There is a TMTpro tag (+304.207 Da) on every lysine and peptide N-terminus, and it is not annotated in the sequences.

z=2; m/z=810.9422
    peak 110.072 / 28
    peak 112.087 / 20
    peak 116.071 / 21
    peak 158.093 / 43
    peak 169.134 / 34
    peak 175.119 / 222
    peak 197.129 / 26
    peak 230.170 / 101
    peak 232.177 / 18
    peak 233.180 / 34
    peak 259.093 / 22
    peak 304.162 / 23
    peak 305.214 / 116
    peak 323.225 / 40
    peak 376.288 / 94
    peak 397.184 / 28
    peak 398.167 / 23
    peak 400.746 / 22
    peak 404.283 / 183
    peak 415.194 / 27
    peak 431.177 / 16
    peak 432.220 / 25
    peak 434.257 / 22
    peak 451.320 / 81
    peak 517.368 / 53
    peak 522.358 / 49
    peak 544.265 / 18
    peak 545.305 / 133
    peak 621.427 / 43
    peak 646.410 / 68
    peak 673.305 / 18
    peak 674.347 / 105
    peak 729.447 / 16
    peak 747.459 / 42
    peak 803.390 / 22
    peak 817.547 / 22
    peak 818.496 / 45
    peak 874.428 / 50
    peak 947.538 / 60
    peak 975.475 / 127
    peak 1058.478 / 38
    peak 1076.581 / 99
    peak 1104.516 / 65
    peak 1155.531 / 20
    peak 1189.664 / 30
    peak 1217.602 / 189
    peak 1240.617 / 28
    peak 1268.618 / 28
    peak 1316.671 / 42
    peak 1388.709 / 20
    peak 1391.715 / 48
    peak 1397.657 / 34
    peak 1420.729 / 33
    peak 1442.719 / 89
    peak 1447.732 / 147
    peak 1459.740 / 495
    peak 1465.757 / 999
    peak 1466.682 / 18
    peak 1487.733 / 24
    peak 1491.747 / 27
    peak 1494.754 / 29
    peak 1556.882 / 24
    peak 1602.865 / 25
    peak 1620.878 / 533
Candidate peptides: {"VLETAEEIQER": 0.99}
Mods: only the fixed ones
Elemental formula: C63[13C]7H118N16[15N]2O25
Theoretical neutral mass: 1619.8691 Da
Cleavages seen: 10 of 10
Source protein: Spectrin alpha chain, erythrocytic 1 (SPTA1, P02549)
Position in protein: 17-27
Observed mass: 1619.870 Da
Residues the ladder does not order: none
Assignments:
- imm R-NH3, 112.087
- y_1-NH3+, 158.093
- y_1+, 175.119
- y_2+, 304.162
- cleaved tag, 305.214
- a_1+, 376.288
- b_1+, 404.283
- y_3-NH3+, 415.194
- int ETAE, 431.177
- y_3+, 432.220
- b_2+, 517.368
- y_4+, 545.305
- b_3+, 646.410
- y_5+, 674.347
- b_4-H2O+, 729.447
- b_4+, 747.459
- y_6+, 803.390
- b_5+, 818.496
- y_7+, 874.428
- b_6+, 947.538
- y_8+, 975.475
- b_7+, 1076.581
- y_9+, 1104.516
- b_8+, 1189.664
- y_10+, 1217.602
- prec+, 1620.878

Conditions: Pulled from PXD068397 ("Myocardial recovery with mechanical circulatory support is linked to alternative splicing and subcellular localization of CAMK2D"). The sample analysed here came from Homo sapiens. Proteins were cut into peptides with trypsin. MS instrument: Q Exactive HF-X. Charge deconvolution was applied to those fragments whose charge was readable.